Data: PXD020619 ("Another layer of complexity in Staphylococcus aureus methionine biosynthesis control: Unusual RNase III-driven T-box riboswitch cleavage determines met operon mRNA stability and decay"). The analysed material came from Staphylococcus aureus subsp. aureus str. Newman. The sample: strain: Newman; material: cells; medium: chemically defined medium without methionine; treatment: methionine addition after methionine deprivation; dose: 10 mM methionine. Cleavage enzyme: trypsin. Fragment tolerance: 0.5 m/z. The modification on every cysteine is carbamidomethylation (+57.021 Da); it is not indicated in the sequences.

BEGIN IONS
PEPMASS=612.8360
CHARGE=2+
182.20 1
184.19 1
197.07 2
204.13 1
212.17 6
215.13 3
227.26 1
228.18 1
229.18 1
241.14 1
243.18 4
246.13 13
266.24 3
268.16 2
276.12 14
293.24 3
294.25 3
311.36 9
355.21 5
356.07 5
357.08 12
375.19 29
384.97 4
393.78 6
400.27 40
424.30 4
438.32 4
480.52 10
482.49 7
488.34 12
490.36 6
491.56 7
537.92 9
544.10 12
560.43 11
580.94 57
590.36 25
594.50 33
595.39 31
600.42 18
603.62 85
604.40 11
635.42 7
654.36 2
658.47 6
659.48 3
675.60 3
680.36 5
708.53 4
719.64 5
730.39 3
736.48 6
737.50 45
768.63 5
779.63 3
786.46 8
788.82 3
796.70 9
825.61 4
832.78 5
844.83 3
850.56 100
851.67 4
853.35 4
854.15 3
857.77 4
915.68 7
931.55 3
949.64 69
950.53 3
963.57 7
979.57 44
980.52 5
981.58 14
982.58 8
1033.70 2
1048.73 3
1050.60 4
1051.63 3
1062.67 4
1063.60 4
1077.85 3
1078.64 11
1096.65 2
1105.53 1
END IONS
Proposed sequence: M(ox)KVIFTQDVK, 99%
Elemental formula: C55H93N13O16S | Theoretical neutral mass: 1223.6584 Da | Precursor mass error: -0.8 ppm | Intensity explained: 50% | Bond coverage: 7 of 9 | Taxon: Staphylococcus aureus | Observed mass: 1223.657 Da | Residues whose order the peaks leave open: M1-K2, Q7-D8
Identified fragments: 850.56 -> y7 | 603.62 -> precursor-H2O^2 | 949.64 -> y8 | 737.50 -> y6 | 979.57 -> b8 | 375.19 -> b3 | 590.36 -> y5 | 276.12 -> b2 | 246.13 -> y2 | 488.34 -> b4 | 1078.64 -> b9 | 635.42 -> b5 | 736.48 -> b6 | 980.52 -> b8 iso1 | 1050.60 -> a9 | 851.67 -> y7 iso1 | 950.53 -> y8 iso1 | 931.55 -> y8-H2O